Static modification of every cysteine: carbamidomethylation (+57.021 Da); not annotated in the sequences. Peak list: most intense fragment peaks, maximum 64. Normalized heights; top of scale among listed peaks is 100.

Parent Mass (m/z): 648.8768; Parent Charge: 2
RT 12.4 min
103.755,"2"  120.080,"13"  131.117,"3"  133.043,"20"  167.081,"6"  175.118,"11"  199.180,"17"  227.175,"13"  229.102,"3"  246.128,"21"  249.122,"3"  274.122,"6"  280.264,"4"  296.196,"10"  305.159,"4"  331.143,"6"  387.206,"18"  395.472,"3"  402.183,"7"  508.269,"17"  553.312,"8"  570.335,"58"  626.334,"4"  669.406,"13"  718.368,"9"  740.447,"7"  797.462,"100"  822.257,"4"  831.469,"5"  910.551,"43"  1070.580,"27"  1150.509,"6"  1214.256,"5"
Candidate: ILCIGAVPGLQR
ID confidence: 99%
Precursor mass error: +0.5 ppm | Intensity explained: 78% | Bonds covered: 7 of 11 | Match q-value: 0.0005 | Measured neutral mass: 1295.739 Da | Order not fixed by the main ion series: P8-Q11
Fragment assignments: y(1) = 175.118 | y(5) = 570.335 | y(6) = 669.406 | y(7) = 740.447 | y(8) = 797.462 | y(9) = 910.551 | y(10) = 1070.580 | b(2) = 227.175 | b(3) = 387.206 | y(5)-NH3 = 553.312 | a(2) = 199.180 | int LC-CO = 246.128 | int LC = 274.122 | int CIG = 331.143 | int CIGA = 402.183 | C(cam) immonium = 133.043

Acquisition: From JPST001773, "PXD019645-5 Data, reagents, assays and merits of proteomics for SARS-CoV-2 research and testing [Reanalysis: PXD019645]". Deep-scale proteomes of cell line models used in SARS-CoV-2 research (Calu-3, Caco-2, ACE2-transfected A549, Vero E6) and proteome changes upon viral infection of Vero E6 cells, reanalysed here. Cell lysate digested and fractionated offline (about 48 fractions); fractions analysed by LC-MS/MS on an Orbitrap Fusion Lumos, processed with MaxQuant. Enzymatic digestion was performed using trypsin. Spectrometer: Orbitrap Fusion Lumos.